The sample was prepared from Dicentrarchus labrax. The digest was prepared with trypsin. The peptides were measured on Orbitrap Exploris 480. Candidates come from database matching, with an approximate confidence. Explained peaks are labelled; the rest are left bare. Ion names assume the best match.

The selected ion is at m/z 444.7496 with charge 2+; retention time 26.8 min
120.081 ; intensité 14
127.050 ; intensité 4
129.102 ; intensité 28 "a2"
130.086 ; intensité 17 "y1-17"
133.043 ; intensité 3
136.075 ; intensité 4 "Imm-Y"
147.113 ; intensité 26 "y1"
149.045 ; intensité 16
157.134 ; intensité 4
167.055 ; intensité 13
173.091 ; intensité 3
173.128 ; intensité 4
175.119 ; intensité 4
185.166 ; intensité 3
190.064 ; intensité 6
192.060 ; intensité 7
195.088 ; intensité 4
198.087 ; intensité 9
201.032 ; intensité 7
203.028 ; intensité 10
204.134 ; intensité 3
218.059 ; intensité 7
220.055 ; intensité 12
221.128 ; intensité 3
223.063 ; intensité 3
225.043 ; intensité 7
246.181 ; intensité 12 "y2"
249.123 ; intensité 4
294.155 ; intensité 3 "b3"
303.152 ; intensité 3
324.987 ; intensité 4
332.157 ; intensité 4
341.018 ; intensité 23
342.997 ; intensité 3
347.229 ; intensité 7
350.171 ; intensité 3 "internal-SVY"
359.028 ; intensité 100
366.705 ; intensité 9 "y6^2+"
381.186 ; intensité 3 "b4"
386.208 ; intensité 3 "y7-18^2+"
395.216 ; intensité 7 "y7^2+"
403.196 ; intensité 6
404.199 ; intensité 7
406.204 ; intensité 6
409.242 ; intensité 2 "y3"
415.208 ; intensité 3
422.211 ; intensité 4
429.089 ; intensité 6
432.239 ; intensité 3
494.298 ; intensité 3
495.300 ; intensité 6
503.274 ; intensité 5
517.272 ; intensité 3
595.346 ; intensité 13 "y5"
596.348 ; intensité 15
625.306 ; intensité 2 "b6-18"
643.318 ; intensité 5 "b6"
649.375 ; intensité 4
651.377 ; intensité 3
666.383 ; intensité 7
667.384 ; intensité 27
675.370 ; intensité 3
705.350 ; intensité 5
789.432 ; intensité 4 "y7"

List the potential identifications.
VGHSVYVK [firm]

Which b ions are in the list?
b3, b4 and b6.